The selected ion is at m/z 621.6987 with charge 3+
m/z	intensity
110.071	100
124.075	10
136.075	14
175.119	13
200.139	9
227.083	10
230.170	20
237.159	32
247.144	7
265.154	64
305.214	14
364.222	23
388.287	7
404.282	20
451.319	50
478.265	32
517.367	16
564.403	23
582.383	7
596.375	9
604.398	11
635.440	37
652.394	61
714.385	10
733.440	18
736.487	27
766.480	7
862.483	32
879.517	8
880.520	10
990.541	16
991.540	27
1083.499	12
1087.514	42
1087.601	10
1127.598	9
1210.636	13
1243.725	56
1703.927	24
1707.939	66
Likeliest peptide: (+304.21)-VLSEEQHTALK(+304.21)
Confidence: very strong
PTMs: a TMTpro tag on the N-terminus and a TMTpro tag on K11 | Theoretical neutral mass: 1862.0759 Da | Error: -0.9 ppm | Intensity explained: 40% | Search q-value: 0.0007 | Neutral mass: 1862.074 Da
Fragment annotation: 110.071 = imm H, 305.214 = whole tag, 404.282 = b1, 451.319 = y1, 517.367 = b2, 564.403 = y2, 604.398 = b3, 635.440 = y3, 733.440 = b4, 736.487 = y4, 862.483 = b5, 990.541 = b6, 1127.598 = b7, 1210.636 = b8-H2O

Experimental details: The proteins had been digested by trypsin. Acquired on Orbitrap Exploris 480. Fragment m/z values are singly charged equivalents where a charge could be assigned, and as recorded otherwise.